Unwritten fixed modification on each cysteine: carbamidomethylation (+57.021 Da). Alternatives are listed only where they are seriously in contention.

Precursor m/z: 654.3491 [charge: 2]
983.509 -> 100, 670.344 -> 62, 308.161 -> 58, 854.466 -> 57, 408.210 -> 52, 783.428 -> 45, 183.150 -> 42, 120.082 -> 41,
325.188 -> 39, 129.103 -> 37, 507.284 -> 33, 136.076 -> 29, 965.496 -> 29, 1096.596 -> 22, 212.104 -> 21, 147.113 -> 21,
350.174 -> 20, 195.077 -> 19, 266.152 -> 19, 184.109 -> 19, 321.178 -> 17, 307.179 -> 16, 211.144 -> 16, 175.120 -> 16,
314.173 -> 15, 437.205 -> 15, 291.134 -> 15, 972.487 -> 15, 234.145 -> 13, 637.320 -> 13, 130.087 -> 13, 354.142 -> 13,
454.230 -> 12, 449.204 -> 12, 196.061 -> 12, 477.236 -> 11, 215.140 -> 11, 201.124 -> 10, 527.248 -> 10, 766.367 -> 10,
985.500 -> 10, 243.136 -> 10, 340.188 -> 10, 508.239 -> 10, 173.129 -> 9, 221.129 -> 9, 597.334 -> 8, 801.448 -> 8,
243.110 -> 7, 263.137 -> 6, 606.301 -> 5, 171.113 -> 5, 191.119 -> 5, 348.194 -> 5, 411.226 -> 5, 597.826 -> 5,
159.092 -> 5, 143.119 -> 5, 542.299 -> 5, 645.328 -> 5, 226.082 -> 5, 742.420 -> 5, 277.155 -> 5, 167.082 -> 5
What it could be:
  NPIEAIYVSSSK [firm]
Monoisotopic mass: 1306.6769 Da
Bond coverage: 11 of 11
Residues whose order the peaks leave open: none
Ions assigned: 129.103 y1-H2O+, 130.087 y1-NH3+, 136.076 Imm-Y, 147.113 y1+, 183.150 internal PI-CO, 184.109 a2+, 195.077 b2-NH3+, 211.144 internal PI, 212.104 b2+, 215.140 internal IE-CO, 234.145 y2+, 243.136 internal IE, 277.155 internal IY, 307.179 b3-H2O+, 308.161 b3-NH3+, 314.173 internal IEA, 321.178 y3+, 325.188 b3+, 340.188 internal PIE, 348.194 internal AIY, 350.174 internal YVS, 408.210 y4+, 411.226 internal PIEA, 437.205 b4-NH3+, 454.230 b4+, 477.236 internal EAIY, 507.284 y5+, 508.239 b5-NH3+, 597.334 y11++, 670.344 y6+, 783.428 y7+, 854.466 y8+, 965.496 y9-H2O+, 983.509 y9+, 1096.596 y10+

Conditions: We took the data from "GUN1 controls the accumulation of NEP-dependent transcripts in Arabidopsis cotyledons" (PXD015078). Material from Arabidopsis thaliana was analysed. The sample: strain: Col-0; genotype: wild type; material: seedlings (cotyledons); treatment: none (no lincomycin); time: 6 days after sowing; extract: soluble protein fraction. Proteolytic enzyme: trypsin. The experiment used Q Exactive as its mass spectrometer.